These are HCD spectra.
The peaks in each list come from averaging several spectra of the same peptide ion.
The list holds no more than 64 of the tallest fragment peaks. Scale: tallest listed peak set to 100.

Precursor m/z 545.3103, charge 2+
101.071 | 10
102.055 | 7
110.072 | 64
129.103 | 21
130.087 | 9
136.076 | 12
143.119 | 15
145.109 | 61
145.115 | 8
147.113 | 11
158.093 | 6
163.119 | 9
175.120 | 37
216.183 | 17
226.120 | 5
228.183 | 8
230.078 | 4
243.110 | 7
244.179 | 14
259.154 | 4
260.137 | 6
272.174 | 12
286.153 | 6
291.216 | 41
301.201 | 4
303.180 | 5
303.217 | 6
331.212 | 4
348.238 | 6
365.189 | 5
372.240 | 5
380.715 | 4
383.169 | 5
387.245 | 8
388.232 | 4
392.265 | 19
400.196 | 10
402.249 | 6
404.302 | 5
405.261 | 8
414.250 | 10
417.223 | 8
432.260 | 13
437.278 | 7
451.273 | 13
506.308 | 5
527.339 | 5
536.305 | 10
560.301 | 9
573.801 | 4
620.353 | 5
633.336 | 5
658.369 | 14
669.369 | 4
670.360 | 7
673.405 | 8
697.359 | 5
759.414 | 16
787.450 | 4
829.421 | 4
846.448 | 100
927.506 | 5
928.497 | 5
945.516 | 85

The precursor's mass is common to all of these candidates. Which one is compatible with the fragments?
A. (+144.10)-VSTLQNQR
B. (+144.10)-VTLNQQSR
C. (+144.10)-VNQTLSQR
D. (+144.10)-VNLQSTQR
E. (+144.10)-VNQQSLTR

Pick A, (+144.10)-VSTLQNQR. b and y ions with a match: 11 for A, 3 for B, 5 for C, 5 for D and 3 for E.

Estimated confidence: firm
Fragment matches: 101.071 (immonium Q), 145.109 (cleaved tag), 158.093 (y1-NH3), 175.120 (y1), 216.183 (a1), 244.179 (b1), 286.153 (y2-NH3), 303.180 (y2), 303.217 (a2), 331.212 (b2), 400.196 (y3-NH3), 414.250 (b3-H2O), 417.223 (y3), 432.260 (b3), 527.339 (b4-H2O), 536.305 (p-H2O^2), 658.369 (y5), 673.405 (b5), 759.414 (y6), 787.450 (b6), 829.421 (y7-NH3), 846.448 (y7)